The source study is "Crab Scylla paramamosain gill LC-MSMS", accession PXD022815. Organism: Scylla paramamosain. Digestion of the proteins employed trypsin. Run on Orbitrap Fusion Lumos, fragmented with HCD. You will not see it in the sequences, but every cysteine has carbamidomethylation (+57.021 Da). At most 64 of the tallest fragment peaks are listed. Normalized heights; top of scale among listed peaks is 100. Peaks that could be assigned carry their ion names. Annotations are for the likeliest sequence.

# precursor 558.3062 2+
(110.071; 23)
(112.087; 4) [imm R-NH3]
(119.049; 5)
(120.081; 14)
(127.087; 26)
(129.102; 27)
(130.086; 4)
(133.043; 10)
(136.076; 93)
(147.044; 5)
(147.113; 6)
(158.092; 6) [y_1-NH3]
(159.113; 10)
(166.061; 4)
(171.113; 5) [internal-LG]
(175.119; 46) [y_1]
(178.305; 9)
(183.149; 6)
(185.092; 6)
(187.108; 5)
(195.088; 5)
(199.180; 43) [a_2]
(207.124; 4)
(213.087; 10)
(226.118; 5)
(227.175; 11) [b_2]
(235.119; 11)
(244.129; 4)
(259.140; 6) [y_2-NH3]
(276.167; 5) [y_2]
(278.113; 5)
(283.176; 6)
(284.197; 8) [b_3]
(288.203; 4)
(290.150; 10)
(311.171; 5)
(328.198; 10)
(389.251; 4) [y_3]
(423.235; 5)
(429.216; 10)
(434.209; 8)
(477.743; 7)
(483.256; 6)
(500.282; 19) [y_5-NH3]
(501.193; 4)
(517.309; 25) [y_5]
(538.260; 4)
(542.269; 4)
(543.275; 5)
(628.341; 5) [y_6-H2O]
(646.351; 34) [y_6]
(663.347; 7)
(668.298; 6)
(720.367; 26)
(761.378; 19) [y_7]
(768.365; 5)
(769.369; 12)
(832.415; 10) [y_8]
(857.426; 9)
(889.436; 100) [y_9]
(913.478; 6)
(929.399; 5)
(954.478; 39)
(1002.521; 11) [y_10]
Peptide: LLGADEGAITR (0.99)
PTMs: none | Formula: C47H82N14O17 | Precursor mass error: -0.3 ppm | Intensity explained: 42% | Backbone bonds with an ion: 9 of 10 | Species: Scylla paramamosain | Peptide ends: one end was not made by the enzyme | Order not fixed by the main ion series: G7-A8